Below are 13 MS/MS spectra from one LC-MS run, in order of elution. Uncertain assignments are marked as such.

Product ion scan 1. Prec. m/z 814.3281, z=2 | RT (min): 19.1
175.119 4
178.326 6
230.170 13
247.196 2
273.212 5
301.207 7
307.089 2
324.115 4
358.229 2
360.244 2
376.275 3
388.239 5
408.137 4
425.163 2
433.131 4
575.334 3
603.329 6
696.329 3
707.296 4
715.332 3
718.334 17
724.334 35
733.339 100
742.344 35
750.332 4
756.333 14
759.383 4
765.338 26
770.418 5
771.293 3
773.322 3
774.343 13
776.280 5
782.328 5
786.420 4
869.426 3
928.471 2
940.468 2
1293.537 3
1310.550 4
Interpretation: [TMT6plex]-ASSQSS[Phospho]AGAM[Oxidation]TC[Methylthio]R 60%; else [TMT6plex]-ASSQS[Phospho]SAGAM[Oxidation]TC[Methylthio]R 35%
Fragment annotation (best match): 765.338 is precursor-H3PO4 2+ | 230.170 is whole tag | 301.207 is b1 | 603.329 is b4 | 273.212 is a1 | 388.239 is b2 | 782.328 is precursor-CH4SO 2+ | 759.383 is b6-H3PO4 | 175.119 is y1 | 324.115 is y2 | 408.137 is y3-NH3 | 707.296 is y7-CH4SO | 575.334 is a4 | 771.293 is y7 | 425.163 is y3 | 360.244 is a2 | 307.089 is y2-NH3

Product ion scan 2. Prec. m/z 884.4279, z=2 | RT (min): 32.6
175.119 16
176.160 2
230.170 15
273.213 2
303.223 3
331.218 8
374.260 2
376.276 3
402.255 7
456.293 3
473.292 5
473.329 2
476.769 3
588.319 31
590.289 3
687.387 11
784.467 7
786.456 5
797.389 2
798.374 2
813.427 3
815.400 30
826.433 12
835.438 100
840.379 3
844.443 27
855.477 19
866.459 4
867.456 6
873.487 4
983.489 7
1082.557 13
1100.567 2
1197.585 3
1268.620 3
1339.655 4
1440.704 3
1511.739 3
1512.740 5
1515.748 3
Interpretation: [TMT6plex]-TAADVVS[Phospho]PGANSVDR 99%
Fragment annotation: 835.438 is precursor-H3PO4 2+ | 588.319 is b4 | 815.400 is y8 | 855.477 is b7-H3PO4 | 175.119 is y1 | 230.170 is whole tag | 1082.557 is y11-H3PO4 | 687.387 is b5 | 331.218 is b1 | 402.255 is b2 | 983.489 is y10-H3PO4 | 473.292 is b3 | 786.456 is b6 | 1339.655 is y14-H3PO4 | 590.289 is y5 | 303.223 is a1 | 1268.620 is y13-H3PO4 | 1197.585 is y12-H3PO4 | 797.389 is y8-H2O | 374.260 is a2 | 798.374 is y8-NH3

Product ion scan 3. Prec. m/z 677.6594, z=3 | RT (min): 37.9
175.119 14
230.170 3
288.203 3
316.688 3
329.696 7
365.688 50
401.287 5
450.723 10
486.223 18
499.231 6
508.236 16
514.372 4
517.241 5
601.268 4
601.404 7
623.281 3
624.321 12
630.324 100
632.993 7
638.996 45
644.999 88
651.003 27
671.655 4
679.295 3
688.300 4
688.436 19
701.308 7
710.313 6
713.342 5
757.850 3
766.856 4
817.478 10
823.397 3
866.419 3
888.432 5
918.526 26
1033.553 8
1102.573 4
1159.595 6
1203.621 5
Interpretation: [TMT6plex]-DRGGDTS[Phospho]DTESSIIIR 90%; else [TMT6plex]-DRGGDT[Phospho]SDTESSIIIR 10%
Fragment annotation (best match): 644.999 is precursor-H3PO4 3+ | 365.688 is b5 2+ | 918.526 is y8 | 688.436 is y6 | 508.236 is b8-H3PO4 2+ | 175.119 is y1 | 450.723 is b7-H3PO4 2+ | 817.478 is y7 | 1033.553 is y9 | 601.404 is y5 | 710.313 is b12-H3PO4 2+ | 1203.621 is y11-H3PO4 | 713.342 is b5-NH3 | 401.287 is y3 | 671.655 is precursor-H2O 3+ | 766.856 is b13-H3PO4 2+ | 1102.573 is y10-H3PO4 | 514.372 is y4 | 230.170 is whole tag | 823.397 is b14-H3PO4 2+ | 623.281 is b10-H3PO4 2+ | 288.203 is y2

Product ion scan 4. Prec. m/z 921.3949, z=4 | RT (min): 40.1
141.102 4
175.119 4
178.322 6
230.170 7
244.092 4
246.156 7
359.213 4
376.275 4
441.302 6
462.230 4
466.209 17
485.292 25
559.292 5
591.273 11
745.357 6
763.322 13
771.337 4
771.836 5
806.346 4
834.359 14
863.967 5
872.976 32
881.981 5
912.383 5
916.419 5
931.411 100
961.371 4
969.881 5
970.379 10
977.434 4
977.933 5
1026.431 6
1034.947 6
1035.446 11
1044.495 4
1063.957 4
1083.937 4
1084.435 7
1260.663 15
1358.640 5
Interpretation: [TMT6plex]-EAEGEGNTGSDHQS[Phospho]TELDGTQDAIPAGDESEAR 55%; else [TMT6plex]-EAEGEGNTGSDHQST[Phospho]ELDGTQDAIPAGDESEAR 25%; else [TMT6plex]-EAEGEGNTGS[Phospho]DHQSTELDGTQDAIPAGDESEAR 10%
Fragment annotation (best match): 931.411 is y9 | 466.209 is y9 2+ | 834.359 is y8 | 763.322 is y7 | 1035.446 is b18-H3PO4 2+ isotope | 591.273 is y5 | 970.379 is b16 2+ isotope | 1084.435 is b18 2+ isotope | 230.170 is whole tag | 246.156 is y2 | 1026.431 is b17 2+ | 1034.947 is b18-H3PO4 2+ | 745.357 is b5 | 977.933 is b17-H3PO4 2+ isotope | 969.881 is b16 2+ | 559.292 is b3 | 771.836 is b13 2+ isotope | 916.419 is b7 | 462.230 is y4 | 1083.937 is b18 2+ | 771.337 is b13 2+ | 175.119 is y1 | 1044.495 is y10 | 359.213 is b1 | 961.371 is b16-NH3 2+ | 244.092 is int. QD | 977.434 is b17-H3PO4 2+

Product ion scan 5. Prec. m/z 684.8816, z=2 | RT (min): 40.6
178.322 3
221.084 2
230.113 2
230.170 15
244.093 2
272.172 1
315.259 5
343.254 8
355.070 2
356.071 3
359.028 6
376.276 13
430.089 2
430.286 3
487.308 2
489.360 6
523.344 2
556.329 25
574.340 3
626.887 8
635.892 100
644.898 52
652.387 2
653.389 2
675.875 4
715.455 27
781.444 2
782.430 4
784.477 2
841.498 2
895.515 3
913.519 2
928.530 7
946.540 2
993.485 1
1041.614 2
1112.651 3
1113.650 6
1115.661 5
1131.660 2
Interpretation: [TMT6plex]-ISGS[Phospho]PEIK[TMT6plex] 99%
Fragment annotation: 635.892 is precursor-H3PO4 2+ | 715.455 is y4 | 556.329 is b4-H3PO4 | 230.170 is whole tag | 376.276 is y1 | 343.254 is b1 | 928.530 is y7-H3PO4 | 489.360 is y2 | 315.259 is a1 | 675.875 is precursor-H2O 2+ | 782.430 is b6-H3PO4 | 430.286 is b2 | 895.515 is b7-H3PO4 | 841.498 is y6-H3PO4 | 487.308 is b3 | 784.477 is y5-H3PO4 | 993.485 is b7

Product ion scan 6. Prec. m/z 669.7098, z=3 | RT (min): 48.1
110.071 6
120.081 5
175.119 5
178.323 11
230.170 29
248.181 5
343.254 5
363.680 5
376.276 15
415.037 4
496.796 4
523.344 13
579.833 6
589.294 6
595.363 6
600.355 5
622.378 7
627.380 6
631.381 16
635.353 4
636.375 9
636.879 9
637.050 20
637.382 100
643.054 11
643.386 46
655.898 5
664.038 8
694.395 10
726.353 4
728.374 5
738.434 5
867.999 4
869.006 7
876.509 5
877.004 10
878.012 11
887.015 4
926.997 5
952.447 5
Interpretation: [TMT6plex]-LS[Phospho]STVK[TMT6plex]DTNFK[TMT6plex] 35%; else [TMT6plex]-LSS[Phospho]TVK[TMT6plex]DTNFK[TMT6plex] 35%; else [TMT6plex]-LSST[Phospho]VK[TMT6plex]DTNFK[TMT6plex] 25%
Fragment annotation (best match): 637.382 is y3 | 230.170 is whole tag | 637.050 is precursor-H3PO4 3+ | 376.276 is y1 | 523.344 is y2 | 636.879 is b8-H3PO4 2+ | 664.038 is precursor-NH3 3+ | 600.355 is b4-H3PO4 | 738.434 is y4 | 343.254 is b1 | 120.081 is immonium F

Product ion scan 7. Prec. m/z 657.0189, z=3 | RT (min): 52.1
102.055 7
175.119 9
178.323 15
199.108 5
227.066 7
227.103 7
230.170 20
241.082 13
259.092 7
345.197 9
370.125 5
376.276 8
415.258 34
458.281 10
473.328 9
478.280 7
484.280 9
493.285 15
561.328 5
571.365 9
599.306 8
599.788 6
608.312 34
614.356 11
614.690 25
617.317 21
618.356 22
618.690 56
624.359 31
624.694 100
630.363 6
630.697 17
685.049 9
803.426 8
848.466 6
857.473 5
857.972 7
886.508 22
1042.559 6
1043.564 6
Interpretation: [TMT6plex]-DLISLDSS[Phospho]PAK[TMT6plex]ER 85%; else [TMT6plex]-DLISLDS[Phospho]SPAK[TMT6plex]ER 15%
Fragment annotation (best match): 415.258 is y5 2+ | 624.359 is precursor-H3PO4 3+ | 886.508 is b6 | 230.170 is whole tag | 493.285 is y7-H3PO4 2+ | 458.281 is b2 | 175.119 is y1 | 345.197 is b1 | 571.365 is b3 | 102.055 is immonium E | 1043.564 is b8-H3PO4 isotope | 1042.559 is b8-H3PO4 | 599.788 is y8 2+

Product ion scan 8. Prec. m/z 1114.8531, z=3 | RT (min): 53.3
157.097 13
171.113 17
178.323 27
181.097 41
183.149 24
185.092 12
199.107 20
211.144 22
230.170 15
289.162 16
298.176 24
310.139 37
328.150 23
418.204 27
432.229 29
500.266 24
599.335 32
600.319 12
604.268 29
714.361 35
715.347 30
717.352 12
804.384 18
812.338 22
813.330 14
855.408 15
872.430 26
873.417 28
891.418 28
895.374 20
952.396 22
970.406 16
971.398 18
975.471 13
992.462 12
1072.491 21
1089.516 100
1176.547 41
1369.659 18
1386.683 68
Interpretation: [TMT6plex]-SNS[Phospho]VDTGPSSSLSTPTEPLSPTSSLGEERN 60%; else [TMT6plex]-S[Phospho]NSVDTGPSSSLSTPTEPLSPTSSLGEERN 30%
Fragment annotation (best match): 1089.516 is y10 | 1386.683 is y13 | 181.097 is int. TP-H2O | 1176.547 is y11 | 310.139 is int. PTE-H2O | 714.361 is b5-H3PO4 | 599.335 is b4-H3PO4 | 604.268 is y5 | 891.418 is y8 | 418.204 is y3 | 872.430 is b7-H3PO4 | 183.149 is int. PL-CO | 500.266 is b3-H3PO4 | 298.176 is int. PLS | 328.150 is int. PTE | 952.396 is b7-H2O | 211.144 is int. PL | 812.338 is b5 | 1072.491 is y10-NH3 | 199.107 is int. TP | 895.374 is b6-H2O | 1369.659 is y13-NH3 | 804.384 is y7 | 171.113 is int. LG | 289.162 is y2 | 970.406 is b7 | 230.170 is whole tag | 157.097 is int. PS-CO | 185.092 is int. PS | 992.462 is y9 | 717.352 is y6

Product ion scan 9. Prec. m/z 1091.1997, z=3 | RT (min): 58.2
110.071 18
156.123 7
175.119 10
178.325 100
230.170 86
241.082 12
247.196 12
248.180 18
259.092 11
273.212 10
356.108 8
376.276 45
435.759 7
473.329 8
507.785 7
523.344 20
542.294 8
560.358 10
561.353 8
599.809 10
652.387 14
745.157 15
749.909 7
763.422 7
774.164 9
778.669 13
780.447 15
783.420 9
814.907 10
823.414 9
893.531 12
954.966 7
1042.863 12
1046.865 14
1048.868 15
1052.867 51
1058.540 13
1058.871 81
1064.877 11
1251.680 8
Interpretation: [TMT6plex]-RRAGAEGSS[Phospho]NVFSMFDQTQIQEFK[TMT6plex] 50%; else [TMT6plex]-RRAGAEGSSNVFS[Phospho]MFDQTQIQEFK[TMT6plex] 20%; else [TMT6plex]-RRAGAEGSSNVFSMFDQT[Phospho]QIQEFK[TMT6plex] 15%; else other 15%
Fragment annotation (best match): 230.170 is whole tag | 376.276 is y1 | 523.344 is y2 | 780.447 is y4 | 652.387 is y3 | 1058.540 is precursor-H3PO4 3+ | 893.531 is y5 | 542.294 is b9-H3PO4 2+ | 763.422 is y4-NH3 | 435.759 is b6 2+ | 507.785 is b8 2+

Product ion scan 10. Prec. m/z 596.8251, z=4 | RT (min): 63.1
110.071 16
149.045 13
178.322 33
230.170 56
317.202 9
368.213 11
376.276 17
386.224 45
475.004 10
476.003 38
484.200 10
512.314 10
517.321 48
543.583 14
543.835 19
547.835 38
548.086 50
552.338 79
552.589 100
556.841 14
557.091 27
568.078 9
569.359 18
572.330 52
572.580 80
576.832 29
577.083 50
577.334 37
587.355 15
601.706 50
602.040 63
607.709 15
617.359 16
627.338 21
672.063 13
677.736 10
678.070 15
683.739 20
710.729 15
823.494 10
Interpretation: [TMT6plex]-SS[Phospho]PFK[TMT6plex]VS[Phospho]PLSFGRK[TMT6plex] 90%
Fragment annotation: 572.580 is precursor-H3PO4 4+ isotope | 230.170 is whole tag | 572.330 is precursor-H3PO4 4+ | 517.321 is y7 2+ | 386.224 is b2-H3PO4 | 627.338 is b7-H3PO4 2+ | 543.835 is b6-H3PO4 2+ | 376.276 is y1 | 484.200 is b2 | 823.494 is y5 | 317.202 is b1

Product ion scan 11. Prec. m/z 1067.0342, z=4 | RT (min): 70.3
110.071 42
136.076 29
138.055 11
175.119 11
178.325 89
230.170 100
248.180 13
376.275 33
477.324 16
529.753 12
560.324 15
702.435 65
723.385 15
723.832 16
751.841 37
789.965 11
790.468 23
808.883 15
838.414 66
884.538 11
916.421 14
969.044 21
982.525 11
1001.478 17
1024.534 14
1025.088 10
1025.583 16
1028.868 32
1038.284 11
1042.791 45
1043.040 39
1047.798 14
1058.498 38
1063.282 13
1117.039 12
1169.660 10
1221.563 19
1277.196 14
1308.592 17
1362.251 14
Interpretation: [TMT6plex]-TASAYDYGYSHGLTDSSLLLEDYSSK[TMT6plex]LS[Phospho]PQTK[TMT6plex] 85%; else other 15%
Fragment annotation: 230.170 is whole tag | 838.414 is b6 | 702.435 is y4 | 110.071 is immonium H | 1058.498 is b8 | 751.841 is b12 2+ | 376.275 is y1 | 136.076 is immonium Y | 1221.563 is b9 | 1308.592 is b10 | 1001.478 is b7 | 477.324 is y2 | 1025.583 is y14-H3PO4 2+ isotope | 560.324 is b4 | 723.385 is b5 | 916.421 is b15 2+ | 982.525 is y6 | 789.965 is y10-H3PO4 2+ | 884.538 is y6-H3PO4 | 1025.088 is y14-H3PO4 2+

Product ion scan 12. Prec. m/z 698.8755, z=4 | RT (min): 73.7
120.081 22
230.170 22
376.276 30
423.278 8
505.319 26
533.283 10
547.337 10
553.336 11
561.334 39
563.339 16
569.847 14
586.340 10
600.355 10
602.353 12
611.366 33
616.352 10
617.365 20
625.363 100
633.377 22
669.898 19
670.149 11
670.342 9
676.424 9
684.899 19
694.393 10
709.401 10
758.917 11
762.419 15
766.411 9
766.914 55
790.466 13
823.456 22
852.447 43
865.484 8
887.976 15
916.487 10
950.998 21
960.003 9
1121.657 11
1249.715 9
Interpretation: [TMT6plex]-SFVLNLGK[TMT6plex]DSNNLC[Methylthio]LHFNPR 90%
Fragment annotation: 230.170 is whole tag | 120.081 is immonium F | 563.339 is b3 | 790.466 is b5 | 533.283 is y4 | 676.424 is b4 | 670.342 is y5 | 865.484 is b12-H2O 2+

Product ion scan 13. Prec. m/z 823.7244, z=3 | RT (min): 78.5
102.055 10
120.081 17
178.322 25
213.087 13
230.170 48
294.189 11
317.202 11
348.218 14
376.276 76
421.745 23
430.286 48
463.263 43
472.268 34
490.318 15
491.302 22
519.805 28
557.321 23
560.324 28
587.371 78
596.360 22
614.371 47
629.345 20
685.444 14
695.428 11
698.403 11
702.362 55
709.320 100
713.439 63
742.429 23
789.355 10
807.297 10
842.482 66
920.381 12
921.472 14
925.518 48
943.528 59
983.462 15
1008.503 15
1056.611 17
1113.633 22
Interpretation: [TMT6plex]-SLPSVETLGC[Methylthio]TSVIC[Methylthio]S[Phospho]DK[TMT6plex] 99%
Fragment annotation: 709.320 is y4-H3PO4 | 376.276 is y1 | 842.482 is b6 | 713.439 is b5 | 943.528 is b7 | 430.286 is b2 | 230.170 is whole tag | 925.518 is b7-H2O | 614.371 is b4 | 560.324 is y3-H3PO4 | 596.360 is b4-H2O | 491.302 is y2 | 1113.633 is b9 | 1056.611 is b8 | 1008.503 is y7-H3PO4 | 921.472 is y6-H3PO4 | 685.444 is a5 | 920.381 is y5 | 695.428 is b5-H2O | 317.202 is b1 | 102.055 is immonium E | 807.297 is y4

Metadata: The biological source of the sample is Mus musculus. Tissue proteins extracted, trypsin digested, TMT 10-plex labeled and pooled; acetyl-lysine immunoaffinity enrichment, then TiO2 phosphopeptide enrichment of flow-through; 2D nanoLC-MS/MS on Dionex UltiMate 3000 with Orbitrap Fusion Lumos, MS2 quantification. Recorded for this sample: strain: C57BL/6J; material: quadriceps muscle; extract: TiO2 phosphopeptide enrichment (acetyl-lysine flow-through); sex: male; mixed groups: young, aged, aged + Corylin, pooled reference. The proteins underwent trypsin digestion. Spectrometer: Orbitrap Fusion Lumos.